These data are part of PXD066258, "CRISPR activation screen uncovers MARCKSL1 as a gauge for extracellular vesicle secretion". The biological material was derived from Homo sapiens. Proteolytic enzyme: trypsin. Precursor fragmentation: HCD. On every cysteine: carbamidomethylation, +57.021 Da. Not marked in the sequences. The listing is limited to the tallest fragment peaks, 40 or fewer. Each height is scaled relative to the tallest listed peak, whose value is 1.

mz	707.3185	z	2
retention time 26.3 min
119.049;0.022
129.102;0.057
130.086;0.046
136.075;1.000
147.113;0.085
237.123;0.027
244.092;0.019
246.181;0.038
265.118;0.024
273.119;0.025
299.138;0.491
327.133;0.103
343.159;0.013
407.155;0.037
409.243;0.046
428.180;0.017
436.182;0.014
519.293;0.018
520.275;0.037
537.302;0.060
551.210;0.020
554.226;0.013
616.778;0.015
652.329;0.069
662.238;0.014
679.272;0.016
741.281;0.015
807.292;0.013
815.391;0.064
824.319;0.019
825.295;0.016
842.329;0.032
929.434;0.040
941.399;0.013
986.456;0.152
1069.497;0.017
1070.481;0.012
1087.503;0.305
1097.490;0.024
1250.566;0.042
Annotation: y1 +K 147.11; y2 +V 246.18; y3 +Y 409.24; y4 +Q 537.30; y5 +D 652.33; y6 +Y 815.39; y7 +N 929.43; y8 +G 986.46; y9 +T 1087.50; y10 +Y 1250.57; b2 +YY 327.13; b3 +T 428.18; y1-H2O 129.10; y1-NH3 130.09; y4-H2O 519.29; y4-NH3 520.28; y9-H2O 1069.50; y9-NH3 1070.48; y10-H2O 2+ 616.78; a2 299.14; int. YT-CO 237.12; int. DQ 244.09; int. YT 265.12; int. TGN 273.12; int. YDQ 407.16; int. YTGN 436.18; immonium Y 136.08
Possible sequences:
* YYTGNYDQYVK 99%
Mods: none; Chemical formula: C66H88N14O21; Calculated mass: 1412.6248 Da; Precursor error: -1.7 ppm; Share of listed intensity explained: 93%; Bond coverage: 10 of 10; Source protein: ATP-binding cassette sub-family F member 2 (ABCF2, Q9UG63); Position in protein: 305-315; Taxon: Homo sapiens; Neutral mass: 1412.622 Da; Stretches of unproven order: none